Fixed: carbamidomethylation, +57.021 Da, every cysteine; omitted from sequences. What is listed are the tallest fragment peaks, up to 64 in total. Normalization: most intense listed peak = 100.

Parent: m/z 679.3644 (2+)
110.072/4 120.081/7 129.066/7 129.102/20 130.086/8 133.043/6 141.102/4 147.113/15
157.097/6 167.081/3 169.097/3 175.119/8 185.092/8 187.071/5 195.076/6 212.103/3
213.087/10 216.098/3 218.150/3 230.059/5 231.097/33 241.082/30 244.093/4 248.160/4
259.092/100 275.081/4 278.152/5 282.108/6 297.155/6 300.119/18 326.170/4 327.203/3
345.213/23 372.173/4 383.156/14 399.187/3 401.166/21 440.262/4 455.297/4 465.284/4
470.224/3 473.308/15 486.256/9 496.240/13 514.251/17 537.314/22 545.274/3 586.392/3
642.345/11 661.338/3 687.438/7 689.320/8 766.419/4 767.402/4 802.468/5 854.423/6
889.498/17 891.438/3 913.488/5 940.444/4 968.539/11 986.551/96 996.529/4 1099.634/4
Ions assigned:
m/z 129.102: y1-H2O
m/z 130.086: y1-NH3
m/z 147.113: y1
m/z 157.097: internal PS-CO
m/z 167.081: internal PS-H2O
m/z 185.092: internal PS
m/z 231.097: a2
m/z 241.082: b2-H2O
m/z 248.160: y2
m/z 259.092: b2
m/z 282.108: internal PSD-H2O
m/z 300.119: internal PSD
m/z 327.203: y3-H2O
m/z 345.213: y3
m/z 372.173: b3
m/z 401.166: internal PSDT
m/z 455.297: y4-H2O
m/z 473.308: y4
m/z 514.251: internal PSDTI
m/z 586.392: y5
m/z 642.345: internal PSDTIK
m/z 687.438: y6
m/z 802.468: y7
m/z 889.498: y8
m/z 968.539: y9-H2O
m/z 986.551: y9
m/z 1099.634: y10
Top candidate: EEIPSDTIKPTK (very high)
Modifications: none | Elemental formula: C59H100N14O22 | Calculated monoisotopic mass: 1356.7137 Da | Error: +0.4 ppm | Bond coverage: 10 of 11 | Neutral mass: 1356.714 Da | Order taken from the database: none

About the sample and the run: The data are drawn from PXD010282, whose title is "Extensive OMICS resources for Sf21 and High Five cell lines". The study covers Spodoptera frugiperda and Trichoplusia ni. Conditions of this sample: strain: Sf21; material: cells; extract: tryptic peptides, high pH reversed-phase prefractionated; method: MaxQuant Andromeda peak list, HCD FTMS. The enzyme used for digestion was trypsin. Where isotope peaks gave a fragment's charge, it was converted to its singly charged m/z.